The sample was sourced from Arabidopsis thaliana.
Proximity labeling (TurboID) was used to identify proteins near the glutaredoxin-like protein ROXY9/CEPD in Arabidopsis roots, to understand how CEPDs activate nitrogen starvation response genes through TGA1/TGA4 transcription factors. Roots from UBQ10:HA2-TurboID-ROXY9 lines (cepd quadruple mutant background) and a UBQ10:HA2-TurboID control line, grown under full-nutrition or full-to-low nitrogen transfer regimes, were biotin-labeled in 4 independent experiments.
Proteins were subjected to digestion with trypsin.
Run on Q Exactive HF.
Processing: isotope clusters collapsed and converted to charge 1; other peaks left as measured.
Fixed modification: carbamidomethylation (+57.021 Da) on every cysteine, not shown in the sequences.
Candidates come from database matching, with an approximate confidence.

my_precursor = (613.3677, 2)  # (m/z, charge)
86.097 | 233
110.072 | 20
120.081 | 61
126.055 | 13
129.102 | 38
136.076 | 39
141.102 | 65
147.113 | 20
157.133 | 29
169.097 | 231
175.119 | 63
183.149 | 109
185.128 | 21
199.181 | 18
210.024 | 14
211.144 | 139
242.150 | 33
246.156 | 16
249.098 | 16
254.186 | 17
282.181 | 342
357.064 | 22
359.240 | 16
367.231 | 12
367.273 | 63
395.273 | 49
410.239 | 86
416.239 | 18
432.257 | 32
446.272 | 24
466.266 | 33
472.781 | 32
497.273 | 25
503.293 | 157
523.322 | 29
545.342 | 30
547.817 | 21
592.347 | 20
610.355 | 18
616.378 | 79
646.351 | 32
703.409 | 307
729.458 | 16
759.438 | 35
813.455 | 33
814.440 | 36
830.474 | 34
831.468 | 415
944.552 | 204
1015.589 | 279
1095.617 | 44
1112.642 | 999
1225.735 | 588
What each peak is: 175.12 [y_1 +R]; 246.16 [y_2 +A]; 359.24 [y_3 +L]; 446.27 [y_4 +S]; 503.29 [y_5 +G]; 616.38 [y_6 +I]; 703.41 [y_7 +S]; 831.47 [y_8 +Q]; 416.24 [y_8^2]; 944.55 [y_9 +I]; 472.78 [y_9^2]; 1015.59 [y_10 +A]; 1112.64 [y_11 +P]; 211.14 [b_2 +IP]; 282.18 [b_3 +A]; 523.32 [b_5 +IQ]; 610.36 [b_6 +S]; 813.46 [y_8-H2O]; 814.44 [y_8-NH3]; 1095.62 [y_11-NH3]; 547.82 [y_11-H2O^2]; 592.35 [b_6-H2O]; 183.15 [a_2]; 254.19 [a_3]; 141.10 [int(PA-CO)]; 157.13 [int(AI-CO)]; 169.10 [int(PA)]; 185.13 [int(AI)]; 242.15 [int(IQ)]; 410.24 [int(PAIQ)]; 497.27 [int(PAIQS)]; 86.10 [imm(L/I)]
Top hit: IPAIQSIGSLAR
Confidence: very high
Molecular formula: C54H96N16O16; Monoisotopic mass: 1224.7190 Da; Bond coverage: 11 of 11; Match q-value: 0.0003; Stretches of unproven order: none